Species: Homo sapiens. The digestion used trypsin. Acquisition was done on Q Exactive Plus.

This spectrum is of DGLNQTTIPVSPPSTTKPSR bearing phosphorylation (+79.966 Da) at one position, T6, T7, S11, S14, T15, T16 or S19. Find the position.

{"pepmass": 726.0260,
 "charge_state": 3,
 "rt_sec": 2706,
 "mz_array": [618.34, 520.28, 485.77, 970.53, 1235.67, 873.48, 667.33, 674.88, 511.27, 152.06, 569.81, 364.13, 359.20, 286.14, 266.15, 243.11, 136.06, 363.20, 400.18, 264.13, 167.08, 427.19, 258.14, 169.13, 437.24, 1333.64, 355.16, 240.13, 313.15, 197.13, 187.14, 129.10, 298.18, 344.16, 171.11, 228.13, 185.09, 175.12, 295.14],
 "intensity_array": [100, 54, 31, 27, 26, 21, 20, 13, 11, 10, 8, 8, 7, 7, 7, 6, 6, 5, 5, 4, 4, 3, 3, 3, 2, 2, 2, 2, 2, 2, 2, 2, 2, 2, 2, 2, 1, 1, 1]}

Fits S11, not S14: y9++ at 485.77, y8 at 873.48 and y9 at 970.53. Putting the modification on S11 matches y12++ at 667.33 and y12 at 1333.64; putting it on T7 does not. Agreement with y9++ at 485.77, y8 at 873.48 and y9 at 970.53 is found for S11 but not for T15. The peptide is DGLNQTTIPVS[+79.9663]PPSTTKPSR; the site is S11.

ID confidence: secure
Ion assignments: y12-H3PO4++ at 618.34; y10-H3PO4++ at 520.28; y9++ at 485.77; y9 at 970.53; y12-H3PO4 at 1235.67; y8 at 873.48; y12++ at 667.33; y13-H3PO4++ at 674.88; y11-H3PO4++ at 569.81; internal PVS[+79.9663] at 364.13; y3 at 359.20; b3 at 286.14; internal NQ at 243.11; b4 at 400.18; internal PS-H2O at 167.08; a3 at 258.14; internal PV-CO at 169.13; y8++ at 437.24; y12 at 1333.64; internal PV at 197.13; internal NQT at 344.16; internal GL at 171.11; internal LN at 228.13; internal PS at 185.09; y1 at 175.12